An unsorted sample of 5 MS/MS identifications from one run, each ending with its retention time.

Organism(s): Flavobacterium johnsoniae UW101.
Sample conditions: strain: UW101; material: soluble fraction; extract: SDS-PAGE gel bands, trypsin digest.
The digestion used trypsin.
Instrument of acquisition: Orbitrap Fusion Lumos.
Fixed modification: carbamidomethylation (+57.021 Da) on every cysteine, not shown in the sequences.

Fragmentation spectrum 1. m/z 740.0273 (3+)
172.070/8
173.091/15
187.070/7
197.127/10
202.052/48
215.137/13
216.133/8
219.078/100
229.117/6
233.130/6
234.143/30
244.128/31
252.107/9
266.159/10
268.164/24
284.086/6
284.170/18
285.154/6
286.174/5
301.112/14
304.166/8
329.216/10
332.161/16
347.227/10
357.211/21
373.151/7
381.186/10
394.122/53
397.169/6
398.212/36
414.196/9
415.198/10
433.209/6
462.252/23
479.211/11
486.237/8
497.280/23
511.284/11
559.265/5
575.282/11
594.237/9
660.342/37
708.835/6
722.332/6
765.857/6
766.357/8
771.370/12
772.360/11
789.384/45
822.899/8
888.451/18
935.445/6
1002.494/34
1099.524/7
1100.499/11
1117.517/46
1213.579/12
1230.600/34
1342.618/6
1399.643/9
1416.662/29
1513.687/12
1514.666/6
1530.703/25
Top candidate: AM(+15.99)ITAALNGELDNVEYVNHK
Confidence: secure
Interpreted peaks:
284.170	y2+
398.212	y3+
497.280	y4+
660.342	y5+
789.384	y6+
888.451	y7+
1002.494	y8+
1117.517	y9+
559.265	y9++
1230.600	y10+
1416.662	y12+
708.835	y12++
1530.703	y13+
765.857	y13++
219.078	b2+
332.161	b3+
433.209	b4+
575.282	b6+
266.159	y2-H2O+
381.186	y3-NH3+
771.370	y6-H2O+
772.360	y6-NH3+
1100.499	y9-NH3+
1213.579	y10-NH3+
1342.618	y11-NH3+
1399.643	y12-NH3+
1513.687	y13-NH3+
935.445	y17-NH3++
268.164	b3-CH4SO+
415.198	b4-H2O+
486.237	b5-H2O+
511.284	b6-CH4SO+
304.166	a3+
172.070	int NG
173.091	int TA
187.070	int GE
197.127	int IT-H2O
215.137	int IT
229.117	int LD
244.128	int TAA
252.107	int NH
285.154	int LNG
286.174	int ITA
301.112	int NGE
357.211	int ITAA
414.196	int LNGE
766.357	y13++ M+1
Eluted at 34.1 min

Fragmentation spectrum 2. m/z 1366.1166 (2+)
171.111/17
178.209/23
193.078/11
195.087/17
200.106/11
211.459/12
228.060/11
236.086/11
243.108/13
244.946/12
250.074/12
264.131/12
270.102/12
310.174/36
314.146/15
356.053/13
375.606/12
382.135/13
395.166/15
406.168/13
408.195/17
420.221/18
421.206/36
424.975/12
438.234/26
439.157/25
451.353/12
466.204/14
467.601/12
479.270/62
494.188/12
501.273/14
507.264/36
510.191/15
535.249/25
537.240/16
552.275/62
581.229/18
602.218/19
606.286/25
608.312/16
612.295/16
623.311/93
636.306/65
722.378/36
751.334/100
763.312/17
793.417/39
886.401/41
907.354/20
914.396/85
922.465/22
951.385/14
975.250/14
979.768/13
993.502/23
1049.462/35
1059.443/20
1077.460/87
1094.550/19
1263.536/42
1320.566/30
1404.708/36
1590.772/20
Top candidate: VAAAGHEDYYWGM(+15.99)GLTAEAVANQYK
Confidence: secure
Interpreted peaks:
310.174	y2+
438.234	y3+
552.275	y4+
623.311	y5+
722.378	y6+
793.417	y7+
922.465	y8+
993.502	y9+
1094.550	y10+
171.111	b2+
507.264	b6+
636.306	b7+
751.334	b8+
914.396	b9+
1077.460	b10+
1263.536	b11+
1320.566	b12+
420.221	y3-H2O+
421.206	y3-NH3+
535.249	y4-NH3+
606.286	y5-NH3+
1404.708	y14-CH4SO+
1059.443	b10-H2O+
479.270	a6+
608.312	a7+
886.401	a9+
1049.462	a10+
195.087	int GH
243.108	int NQ
314.146	int ANQ
382.135	int HED
395.166	int AGHE
406.168	int NQY
439.157	int GHED
Eluted at 34.9 min

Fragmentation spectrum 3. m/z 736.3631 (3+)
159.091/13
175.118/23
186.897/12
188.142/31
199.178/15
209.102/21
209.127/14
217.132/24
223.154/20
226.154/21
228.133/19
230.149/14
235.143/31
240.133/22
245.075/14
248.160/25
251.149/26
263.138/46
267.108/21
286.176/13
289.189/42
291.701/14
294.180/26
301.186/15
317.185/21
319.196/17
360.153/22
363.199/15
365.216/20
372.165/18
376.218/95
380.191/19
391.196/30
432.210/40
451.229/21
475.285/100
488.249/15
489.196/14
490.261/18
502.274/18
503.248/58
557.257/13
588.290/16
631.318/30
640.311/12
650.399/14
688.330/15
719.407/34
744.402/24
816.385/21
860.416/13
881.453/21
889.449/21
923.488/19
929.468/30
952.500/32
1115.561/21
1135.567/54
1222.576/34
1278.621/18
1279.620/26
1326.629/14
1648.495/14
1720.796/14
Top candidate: KPFDEAQLYYAHIEHAFK
Confidence: secure
Interpreted peaks:
294.180	y2+
365.216	y3+
502.274	y4+
631.318	y5+
744.402	y6+
881.453	y7+
952.500	y8+
1115.561	y9+
1278.621	y10+
860.416	y14++
226.154	b2+
488.249	b4+
688.330	b6+
816.385	b7+
929.468	b8+
1326.629	b11+
209.127	b2-NH3+
360.153	int PFD
372.165	int YAH
380.191	int HIE
451.229	int AHIE
489.196	int PFDE
1279.620	y10+ M+1
Eluted at 31.9 min

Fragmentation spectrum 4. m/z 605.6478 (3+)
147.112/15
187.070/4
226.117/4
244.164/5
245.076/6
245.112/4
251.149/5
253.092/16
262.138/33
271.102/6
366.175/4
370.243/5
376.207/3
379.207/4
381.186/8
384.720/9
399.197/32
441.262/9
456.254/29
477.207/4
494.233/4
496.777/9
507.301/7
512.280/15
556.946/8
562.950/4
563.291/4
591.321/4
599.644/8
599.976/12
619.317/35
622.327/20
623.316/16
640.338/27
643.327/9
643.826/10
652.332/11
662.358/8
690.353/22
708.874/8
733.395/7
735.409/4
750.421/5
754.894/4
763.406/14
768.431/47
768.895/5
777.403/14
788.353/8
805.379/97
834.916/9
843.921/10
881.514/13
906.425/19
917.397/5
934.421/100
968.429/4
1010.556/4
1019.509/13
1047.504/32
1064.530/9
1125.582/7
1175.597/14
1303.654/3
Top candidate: RLGEYADEIKQIHDK
Confidence: secure
Interpreted peaks:
147.112	y1+
262.138	y2+
399.197	y3+
512.280	y4+
640.338	y5+
768.431	y6+
384.720	y6++
881.514	y7+
441.262	y7++
1010.556	y8+
1125.582	y9+
563.291	y9++
456.254	b4+
619.317	b5+
690.353	b6+
805.379	b7+
934.421	b8+
1047.504	b9+
1175.597	b10+
1303.654	b11+
652.332	b11++
708.874	b12++
777.403	b13++
834.916	b14++
245.112	y2-NH3+
381.186	y3-H2O+
622.327	y5-H2O+
623.316	y5-NH3+
750.421	y6-H2O+
376.207	y6-NH3++
496.777	y8-H2O++
788.353	b7-NH3+
917.397	b8-NH3+
643.327	b11-H2O++
768.895	b13-NH3++
591.321	a5+
662.358	a6+
906.425	a8+
1019.509	a9+
599.644	parent-H2O+++
599.976	parent-NH3+++
187.070	int GE
245.076	int DE
251.149	int IH
253.092	int HD
366.175	int IHD
370.243	int IKQ
379.207	int QIH
494.233	int QIHD
507.301	int KQIH
643.826	b11-H2O++ M+1
Eluted at 25.0 min

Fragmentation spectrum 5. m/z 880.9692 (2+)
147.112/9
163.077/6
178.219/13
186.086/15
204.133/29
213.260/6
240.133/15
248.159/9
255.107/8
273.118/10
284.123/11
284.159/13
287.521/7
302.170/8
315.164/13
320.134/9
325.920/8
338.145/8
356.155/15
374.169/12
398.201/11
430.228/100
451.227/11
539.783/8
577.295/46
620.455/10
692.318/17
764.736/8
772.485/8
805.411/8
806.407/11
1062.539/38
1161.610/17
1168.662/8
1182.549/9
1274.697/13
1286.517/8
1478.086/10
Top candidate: ANSTLLVGTVIDFPEGK
Confidence: secure
Interpreted peaks:
147.112	y1+
204.133	y2+
430.228	y4+
577.295	y5+
692.318	y6+
805.411	y7+
1062.539	y10+
1161.610	y11+
1274.697	y12+
186.086	b2+
273.118	b3+
374.169	b4+
315.164	y3-H2O+
255.107	b3-H2O+
356.155	b4-H2O+
284.123	int PEG
284.159	int STL-H2O
302.170	int STL
Eluted at 41.5 min